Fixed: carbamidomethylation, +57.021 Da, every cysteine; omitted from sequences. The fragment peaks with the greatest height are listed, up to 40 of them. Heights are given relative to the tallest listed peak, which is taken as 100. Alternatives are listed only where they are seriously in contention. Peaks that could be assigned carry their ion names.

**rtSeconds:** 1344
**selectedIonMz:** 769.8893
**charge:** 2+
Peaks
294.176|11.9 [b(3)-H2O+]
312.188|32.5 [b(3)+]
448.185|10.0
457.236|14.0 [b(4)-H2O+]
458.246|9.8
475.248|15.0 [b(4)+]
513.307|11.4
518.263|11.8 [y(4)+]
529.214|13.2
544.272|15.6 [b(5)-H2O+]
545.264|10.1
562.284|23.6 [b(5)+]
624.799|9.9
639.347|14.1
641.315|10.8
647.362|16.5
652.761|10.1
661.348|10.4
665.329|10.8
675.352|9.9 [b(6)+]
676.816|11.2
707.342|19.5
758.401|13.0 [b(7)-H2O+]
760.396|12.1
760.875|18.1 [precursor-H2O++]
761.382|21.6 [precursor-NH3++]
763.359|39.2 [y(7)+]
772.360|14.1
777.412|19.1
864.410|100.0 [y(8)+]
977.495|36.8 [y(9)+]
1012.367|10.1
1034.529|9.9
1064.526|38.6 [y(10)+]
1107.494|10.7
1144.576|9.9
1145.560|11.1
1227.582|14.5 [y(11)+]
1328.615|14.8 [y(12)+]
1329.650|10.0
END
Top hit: PLTYSLTGSTQQSR 90%
PTMs: none; Calculated mass: 1537.7736 Da; Intensity explained: 61%; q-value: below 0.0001; Observed mass: 1537.764 Da

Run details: Conditions of this sample: organism: Macaca fascicularis; material: sperm. Proteolysis: trypsin. Note that the instrument was timsTOF Pro.